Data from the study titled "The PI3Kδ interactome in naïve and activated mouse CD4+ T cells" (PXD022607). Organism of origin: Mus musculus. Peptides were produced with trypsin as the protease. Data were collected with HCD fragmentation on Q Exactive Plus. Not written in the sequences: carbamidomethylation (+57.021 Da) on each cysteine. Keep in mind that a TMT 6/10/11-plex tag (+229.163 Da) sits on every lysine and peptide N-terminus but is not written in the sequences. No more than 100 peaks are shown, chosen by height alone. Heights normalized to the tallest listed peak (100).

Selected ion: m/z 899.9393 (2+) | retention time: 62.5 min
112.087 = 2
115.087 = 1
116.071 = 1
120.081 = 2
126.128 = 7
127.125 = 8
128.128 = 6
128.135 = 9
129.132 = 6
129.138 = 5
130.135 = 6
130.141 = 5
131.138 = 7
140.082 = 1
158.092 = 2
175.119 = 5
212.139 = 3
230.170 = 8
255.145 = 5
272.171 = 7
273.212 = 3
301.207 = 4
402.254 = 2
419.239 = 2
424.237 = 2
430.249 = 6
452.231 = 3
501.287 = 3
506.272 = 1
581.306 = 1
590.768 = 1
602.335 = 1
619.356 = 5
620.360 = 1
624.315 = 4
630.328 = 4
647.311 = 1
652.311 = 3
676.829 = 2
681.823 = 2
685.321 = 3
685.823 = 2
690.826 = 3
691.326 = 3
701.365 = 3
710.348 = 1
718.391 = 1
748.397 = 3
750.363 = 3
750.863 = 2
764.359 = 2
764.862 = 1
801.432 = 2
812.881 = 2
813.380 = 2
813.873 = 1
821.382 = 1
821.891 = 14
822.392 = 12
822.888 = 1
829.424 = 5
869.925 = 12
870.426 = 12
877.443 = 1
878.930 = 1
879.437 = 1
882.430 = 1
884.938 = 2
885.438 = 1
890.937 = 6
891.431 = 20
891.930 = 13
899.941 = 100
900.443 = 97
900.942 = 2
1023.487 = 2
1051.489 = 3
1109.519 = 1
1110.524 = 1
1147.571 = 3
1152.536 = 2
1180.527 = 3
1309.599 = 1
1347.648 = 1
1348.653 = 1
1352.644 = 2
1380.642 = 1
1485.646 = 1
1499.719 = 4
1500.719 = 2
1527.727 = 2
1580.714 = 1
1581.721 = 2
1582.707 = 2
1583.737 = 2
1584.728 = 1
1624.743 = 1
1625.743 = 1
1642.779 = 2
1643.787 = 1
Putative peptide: AEAEAQAEELSFPR with a sodium ion in place of a proton (+21.982 Da) (unlocalised), high
Precursor neutral mass: 1797.864 Da
Fragment ions: Imm-R-NH3 112.087; Imm-F 120.081; reporter 126.128; reporter 127.125; reporter 128.128; reporter 128.135; reporter 129.132; reporter 129.138; reporter 130.135; reporter 130.141; reporter 131.138; y1-NH3 158.092; y1 175.119; cleaved tag 230.170; y2-NH3 255.145; y2 272.171; a1 273.212; b1 301.207; a2 402.254; y3 419.239; b2 430.249; b3 501.287; y4 506.272; y5 619.356; y5 isotope 620.360; a4 624.315; b4 652.311; y12^2+ 685.321; y12^2+ isotope 685.823; y6 748.397; y7 877.443; prec-H2O^2+ 890.937; prec-NH3^2+ 891.431; prec-NH3^2+ isotope 891.930; prec^2+ 899.941; prec^2+ isotope 900.443; prec^2+ 2nd isotope 900.942; a8 1023.487; b8 1051.489; y10 1147.571; a9 1152.536; b9 1180.527; a11 1352.644; b11 1380.642